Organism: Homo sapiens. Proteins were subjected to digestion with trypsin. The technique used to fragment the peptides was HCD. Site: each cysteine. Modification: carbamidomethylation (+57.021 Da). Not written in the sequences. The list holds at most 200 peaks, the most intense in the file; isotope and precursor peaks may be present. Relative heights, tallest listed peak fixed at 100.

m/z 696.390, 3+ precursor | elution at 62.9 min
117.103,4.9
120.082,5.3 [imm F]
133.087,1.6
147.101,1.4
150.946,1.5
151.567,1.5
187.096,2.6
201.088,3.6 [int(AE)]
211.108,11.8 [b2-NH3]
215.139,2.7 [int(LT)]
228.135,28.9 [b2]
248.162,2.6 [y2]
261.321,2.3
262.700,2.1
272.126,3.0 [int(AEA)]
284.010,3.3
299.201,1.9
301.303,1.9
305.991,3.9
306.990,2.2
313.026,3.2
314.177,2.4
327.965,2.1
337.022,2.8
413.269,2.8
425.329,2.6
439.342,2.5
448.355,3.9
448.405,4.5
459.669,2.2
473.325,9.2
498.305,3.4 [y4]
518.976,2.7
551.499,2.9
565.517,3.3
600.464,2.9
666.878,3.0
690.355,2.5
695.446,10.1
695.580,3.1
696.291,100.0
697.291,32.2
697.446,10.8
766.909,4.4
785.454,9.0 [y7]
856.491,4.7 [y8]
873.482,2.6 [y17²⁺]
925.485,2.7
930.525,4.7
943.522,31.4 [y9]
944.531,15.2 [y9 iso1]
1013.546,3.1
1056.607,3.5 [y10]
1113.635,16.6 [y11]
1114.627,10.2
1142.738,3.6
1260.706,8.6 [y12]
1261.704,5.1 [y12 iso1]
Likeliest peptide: VQLTIAEAFGISASSLHLTK isolated at M+1 0.90
Mods: none; Intensity explained: 37%; Cleavages seen: 10 of 19; From protein: 2-oxoglutarate and iron-dependent oxygenase domain-containing protein 3 (OGFOD3, Q6PK18); Species: Homo sapiens; Precursor neutral mass: 2086.148 Da (M+1 peak)